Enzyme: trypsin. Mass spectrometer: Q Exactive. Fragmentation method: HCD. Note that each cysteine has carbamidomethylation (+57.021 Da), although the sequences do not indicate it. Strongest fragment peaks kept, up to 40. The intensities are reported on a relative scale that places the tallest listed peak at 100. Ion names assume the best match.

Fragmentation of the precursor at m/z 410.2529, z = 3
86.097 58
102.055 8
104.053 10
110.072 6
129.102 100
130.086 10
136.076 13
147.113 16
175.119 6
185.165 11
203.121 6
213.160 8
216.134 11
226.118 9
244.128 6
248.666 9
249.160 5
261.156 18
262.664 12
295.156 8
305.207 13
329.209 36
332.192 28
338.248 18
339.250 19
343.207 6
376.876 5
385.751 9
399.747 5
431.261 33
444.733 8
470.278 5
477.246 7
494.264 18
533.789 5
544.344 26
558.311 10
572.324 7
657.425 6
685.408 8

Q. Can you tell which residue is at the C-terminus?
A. The residue is lysine (K).

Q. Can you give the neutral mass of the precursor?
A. The calculation (m/z − 1.00728) × 3 returns 1227.737 Da.

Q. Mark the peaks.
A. 147.113: y1, 261.156: y2, 332.192: y3, 431.261: y4, 544.344: y5, 657.425: y6, 216.134: b2, 572.324: b5, 685.408: b6, 343.207: b6 2+, 399.747: b7 2+, 129.102: y1-H2O, 130.086: y1-NH3, 244.128: y2-NH3, 185.165: int. LV-CO, 213.160: int. LV, 470.278: int. KPMI, 86.097: immonium L/I, 104.053: immonium M

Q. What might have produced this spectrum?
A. SKKPMILVANK, probability 99%

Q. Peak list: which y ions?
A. y1, y2, y3, y4, y5 and y6.

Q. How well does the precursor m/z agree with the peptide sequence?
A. Theoretical m/z 410.2530; mass error -0.4 ppm.